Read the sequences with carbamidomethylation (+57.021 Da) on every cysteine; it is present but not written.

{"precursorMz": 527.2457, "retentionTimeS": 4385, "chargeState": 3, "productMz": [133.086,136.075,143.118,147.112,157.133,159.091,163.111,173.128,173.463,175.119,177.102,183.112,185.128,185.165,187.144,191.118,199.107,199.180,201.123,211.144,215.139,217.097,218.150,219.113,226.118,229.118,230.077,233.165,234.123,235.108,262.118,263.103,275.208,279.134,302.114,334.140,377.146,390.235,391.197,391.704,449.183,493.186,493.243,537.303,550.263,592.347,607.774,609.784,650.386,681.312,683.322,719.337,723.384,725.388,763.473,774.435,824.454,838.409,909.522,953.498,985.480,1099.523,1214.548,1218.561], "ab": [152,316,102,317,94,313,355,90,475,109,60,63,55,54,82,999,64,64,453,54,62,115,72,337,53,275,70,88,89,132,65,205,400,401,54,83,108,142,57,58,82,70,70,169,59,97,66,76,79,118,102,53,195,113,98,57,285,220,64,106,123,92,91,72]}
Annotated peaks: 147.112 (y1); 159.091 (immonium W); 191.118 (a2); 219.113 (b2); 275.208 (y2); 334.140 (int AFD); 377.146 (int FDN); 390.235 (y3); 391.197 (int FDK); 449.183 (int FDW); 493.243 (y7(2+)); 537.303 (y4); 550.263 (y8(2+)); 607.774 (y9(2+)); 681.312 (y10(2+)); 723.384 (y5); 838.409 (y6); 985.480 (y7); 1099.523 (y8); 1214.548 (y9)
Candidate: FAFDNFDWFDKK
Confidence in the match: 99%
Intensity explained: 42%
Bonds covered: 10 of 11
Neutral mass: 1578.715 Da
Residues whose order the peaks leave open: F1-A2

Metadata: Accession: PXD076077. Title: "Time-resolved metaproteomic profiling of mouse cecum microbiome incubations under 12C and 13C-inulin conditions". Proteins were cut into peptides with trypsin. Run on Orbitrap Fusion, fragmented with HCD.